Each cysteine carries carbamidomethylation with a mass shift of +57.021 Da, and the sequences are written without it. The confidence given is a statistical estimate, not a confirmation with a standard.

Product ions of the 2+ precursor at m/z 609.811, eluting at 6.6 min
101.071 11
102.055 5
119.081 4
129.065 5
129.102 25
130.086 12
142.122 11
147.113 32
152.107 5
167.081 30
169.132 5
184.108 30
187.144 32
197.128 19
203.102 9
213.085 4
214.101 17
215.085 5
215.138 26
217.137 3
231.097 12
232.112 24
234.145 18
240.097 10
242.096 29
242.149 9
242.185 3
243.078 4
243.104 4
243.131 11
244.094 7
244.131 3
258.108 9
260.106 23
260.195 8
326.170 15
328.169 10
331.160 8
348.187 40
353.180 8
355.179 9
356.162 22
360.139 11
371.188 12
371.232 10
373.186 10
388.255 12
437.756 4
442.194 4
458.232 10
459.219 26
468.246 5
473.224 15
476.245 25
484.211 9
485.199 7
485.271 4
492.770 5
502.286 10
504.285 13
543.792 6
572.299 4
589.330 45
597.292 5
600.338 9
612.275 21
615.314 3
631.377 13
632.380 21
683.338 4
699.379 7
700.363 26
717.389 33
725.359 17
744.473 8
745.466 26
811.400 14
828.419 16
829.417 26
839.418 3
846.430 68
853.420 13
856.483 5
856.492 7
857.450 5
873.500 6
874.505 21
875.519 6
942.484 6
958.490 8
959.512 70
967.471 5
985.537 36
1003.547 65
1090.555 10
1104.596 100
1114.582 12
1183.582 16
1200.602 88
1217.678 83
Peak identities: 147.113 (y1), 234.145 (y2), 348.187 (y3), 476.245 (y4), 589.330 (y5), 717.389 (y6), 846.430 (y7), 959.512 (y8), 1090.555 (y9), 260.106 (b2), 373.186 (b3), 129.102 (y1-H2O), 130.086 (y1-NH3), 331.160 (y3-NH3), 458.232 (y4-H2O), 459.219 (y4-NH3), 572.299 (y5-NH3), 699.379 (y6-H2O), 700.363 (y6-NH3), 828.419 (y7-H2O), 942.484 (y8-NH3), 242.096 (b2-H2O), 243.078 (b2-NH3), 355.179 (b3-H2O), 356.162 (b3-NH3), 612.275 (b5-H2O), 725.359 (b6-H2O), 853.420 (b7-H2O), 967.471 (b8-H2O), 101.071 (a1), 232.112 (a2), 102.055 (imm. E)
First choice: QMIEQLQNSK
Estimated confidence: 99%
Molecular formula: C50H87N15O18S; Monoisotopic mass: 1217.6074 Da; Bonds covered: 9 of 9; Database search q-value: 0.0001; Measured neutral mass: 1217.607 Da; Order not fixed by the main ion series: none

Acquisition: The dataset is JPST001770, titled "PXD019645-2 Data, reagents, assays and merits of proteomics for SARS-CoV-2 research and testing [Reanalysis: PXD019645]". Protease used: trypsin. The instrument used was Orbitrap Fusion Lumos.